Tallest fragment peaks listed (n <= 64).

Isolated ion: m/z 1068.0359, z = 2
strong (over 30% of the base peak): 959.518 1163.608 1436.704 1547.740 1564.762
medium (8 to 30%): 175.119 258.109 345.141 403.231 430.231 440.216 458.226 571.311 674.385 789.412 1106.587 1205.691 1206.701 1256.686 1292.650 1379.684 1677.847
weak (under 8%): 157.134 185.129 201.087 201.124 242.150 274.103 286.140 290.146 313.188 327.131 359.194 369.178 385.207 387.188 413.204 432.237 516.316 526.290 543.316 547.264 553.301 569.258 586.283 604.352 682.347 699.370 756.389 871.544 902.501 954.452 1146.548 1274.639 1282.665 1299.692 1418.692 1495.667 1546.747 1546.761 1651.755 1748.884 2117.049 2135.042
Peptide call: LSGEALQGSEGFGIDASILDR (confidence 99%)
Modifications: none; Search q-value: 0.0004; From protein: Uridylate kinase (pyrH, A0ABD0BVX8); Residues: 16-36; Residues the ladder does not order: L1-S2, G3-E4, A16-S17
Matched peaks: 1436.704 (y(14)) | 1564.762 (y(15)) | 1163.608 (y(11)) | 959.518 (y(9)) | 1547.740 (y(15)-17) | 674.385 (y(6)) | 1379.684 (y(13)) | 789.412 (y(7)) | 458.226 (b(5)) | 1677.847 (y(16)) | 1292.650 (y(12)) | 175.119 (y(1)) | 345.141 (int SGEA) | 1106.587 (y(10)) | 403.231 (y(3)) | 440.216 (b(5)-18) | 258.109 (int GEA) | 571.311 (b(6)) | 430.231 (a(5)) | 699.370 (b(7)) | 1748.884 (y(17)) | 274.103 (int SGE) | 543.316 (a(6)) | 1418.692 (y(14)-18) | 553.301 (b(6)-18) | 902.501 (y(8)) | 387.188 (b(4)) | 290.146 (y(2)) | 1546.747 (y(15)-18) | 516.316 (y(4)) | 1274.639 (y(12)-18) | 369.178 (b(4)-18) | 286.140 (int GID) | 201.087 (int EA) | 682.347 (b(7)-17) | 201.124 (b(2)) | 242.150 (int LQ) | 313.188 (int ALQ) | 359.194 (a(4)) | 185.129 (int AL) | 954.452 (b(10)-18) | 756.389 (b(8)) | 157.134 (int AL-28)

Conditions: Derived from Enterobacter cloacae. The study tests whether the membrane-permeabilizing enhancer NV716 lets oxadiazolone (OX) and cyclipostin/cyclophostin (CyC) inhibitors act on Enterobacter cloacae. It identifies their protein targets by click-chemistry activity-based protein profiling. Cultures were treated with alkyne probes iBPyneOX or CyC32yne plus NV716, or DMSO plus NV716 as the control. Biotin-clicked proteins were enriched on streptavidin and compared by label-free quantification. Sample details: strain: ATCC 23355; material: cell lysate; extract: streptavidin enrichment of click-labelled proteins. The proteins had been digested by trypsin. The peptides were measured on Q Exactive Plus. Peaks come from MaxQuant's processed lists, in which most multiply charged fragments are given as 1+.